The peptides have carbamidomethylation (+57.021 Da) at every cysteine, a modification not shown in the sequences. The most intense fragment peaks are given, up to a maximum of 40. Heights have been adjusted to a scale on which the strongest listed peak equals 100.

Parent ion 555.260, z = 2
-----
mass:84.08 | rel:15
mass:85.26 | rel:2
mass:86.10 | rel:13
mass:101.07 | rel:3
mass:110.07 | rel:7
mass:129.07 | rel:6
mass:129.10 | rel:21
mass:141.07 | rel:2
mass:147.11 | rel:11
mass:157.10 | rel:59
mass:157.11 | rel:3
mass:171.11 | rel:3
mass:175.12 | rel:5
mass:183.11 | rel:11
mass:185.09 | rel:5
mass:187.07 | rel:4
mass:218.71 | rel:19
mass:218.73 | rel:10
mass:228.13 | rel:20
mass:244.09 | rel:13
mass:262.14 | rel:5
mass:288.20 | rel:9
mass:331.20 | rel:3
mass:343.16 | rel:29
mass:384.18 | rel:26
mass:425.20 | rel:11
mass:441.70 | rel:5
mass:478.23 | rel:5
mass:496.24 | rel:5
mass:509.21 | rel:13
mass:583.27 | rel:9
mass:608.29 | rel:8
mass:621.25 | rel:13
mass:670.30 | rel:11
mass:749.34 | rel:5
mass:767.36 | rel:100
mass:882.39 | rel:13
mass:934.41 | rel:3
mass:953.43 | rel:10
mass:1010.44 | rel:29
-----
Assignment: VGADPSSAYDK (confidence 99%)
Monoisotopic mass: 1108.5037 Da
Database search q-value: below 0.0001
Protein: LD12946p (MSBP, Q9VXM4)
Observed mass: 1108.505 Da
Residues the ladder does not order: none
Explained peaks:
Imm-K-NH3	84.08
int. GA-CO	101.07
int. GA	129.07
a2	129.10
y1	147.11
b2	157.10
int. PS	185.09
int. AD	187.07
b3	228.13
int. GAD	244.09
y2	262.14
b4	343.16
y7^2	384.18
y3	425.20
y8^2	441.70
y4-H2O	478.23
y4	496.24
y5	583.27
int. PSSAYD	621.25
y6	670.30
y7	767.36
y8	882.39
y9	953.43
y10	1010.44

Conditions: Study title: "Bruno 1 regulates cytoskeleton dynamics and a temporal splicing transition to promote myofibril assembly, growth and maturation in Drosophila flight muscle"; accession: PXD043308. The sample was sourced from Drosophila melanogaster. Conditions of this sample: material: flight muscle. The protease here was trypsin. Measured on Q Exactive HF (HCD).